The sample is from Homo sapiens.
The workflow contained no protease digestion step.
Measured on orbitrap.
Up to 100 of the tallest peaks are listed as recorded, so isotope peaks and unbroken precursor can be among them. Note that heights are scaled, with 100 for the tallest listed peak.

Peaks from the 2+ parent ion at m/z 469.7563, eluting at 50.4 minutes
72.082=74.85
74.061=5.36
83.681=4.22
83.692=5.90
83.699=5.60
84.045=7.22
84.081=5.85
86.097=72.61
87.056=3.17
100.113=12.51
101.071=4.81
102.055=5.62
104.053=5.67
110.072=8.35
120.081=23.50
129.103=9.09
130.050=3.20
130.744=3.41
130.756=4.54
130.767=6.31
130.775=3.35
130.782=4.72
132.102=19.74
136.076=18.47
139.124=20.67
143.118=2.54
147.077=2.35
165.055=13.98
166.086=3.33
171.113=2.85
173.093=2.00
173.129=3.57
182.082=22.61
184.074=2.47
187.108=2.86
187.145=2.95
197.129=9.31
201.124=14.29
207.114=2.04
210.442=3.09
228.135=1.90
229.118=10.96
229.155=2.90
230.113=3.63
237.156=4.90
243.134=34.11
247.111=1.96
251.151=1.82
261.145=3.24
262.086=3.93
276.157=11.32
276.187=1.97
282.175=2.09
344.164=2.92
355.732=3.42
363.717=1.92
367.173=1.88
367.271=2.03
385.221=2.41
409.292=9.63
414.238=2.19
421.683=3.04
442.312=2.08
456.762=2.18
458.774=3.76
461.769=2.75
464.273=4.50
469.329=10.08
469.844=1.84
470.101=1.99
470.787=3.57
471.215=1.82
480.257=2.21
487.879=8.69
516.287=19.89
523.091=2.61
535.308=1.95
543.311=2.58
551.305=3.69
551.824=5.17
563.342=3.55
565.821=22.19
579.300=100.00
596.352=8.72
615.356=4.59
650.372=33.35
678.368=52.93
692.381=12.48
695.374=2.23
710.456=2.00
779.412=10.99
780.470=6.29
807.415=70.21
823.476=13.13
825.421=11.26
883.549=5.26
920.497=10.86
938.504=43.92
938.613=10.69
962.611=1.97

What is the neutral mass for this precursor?
The neutral mass is 937.498 Da, from (m/z − 1.00728) × 2.

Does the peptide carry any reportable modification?
No, none to report.

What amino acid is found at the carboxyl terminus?
Leucine or isoleucine (L/I).

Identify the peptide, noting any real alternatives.
DLRGHVEL
Confidence: confident

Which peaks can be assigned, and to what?
132.102 [y_1]; 261.145 [y_2]; 823.476 [y_7]; 229.118 [b_2]; 385.221 [b_3]; 579.300 [b_5]; 678.368 [b_6]; 807.415 [b_7]; 243.134 [y_2-H2O]; 692.381 [y_6-H2O]; 201.124 [a_2]; 551.305 [a_5]; 650.372 [a_6]; 779.412 [a_7]; 938.504 [precursor]; 464.273 [LRGH internal]; 72.082 [immonium V]; 84.045 [immonium E-H2O]; 86.097 [immonium L/I]; 102.055 [immonium E]; 110.072 [immonium H]

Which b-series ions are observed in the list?
b2, b3, b5, b6 and b7.

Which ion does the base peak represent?
m/z 579.300 is b_5: the first 5 residues (DLRGH), charge 1+.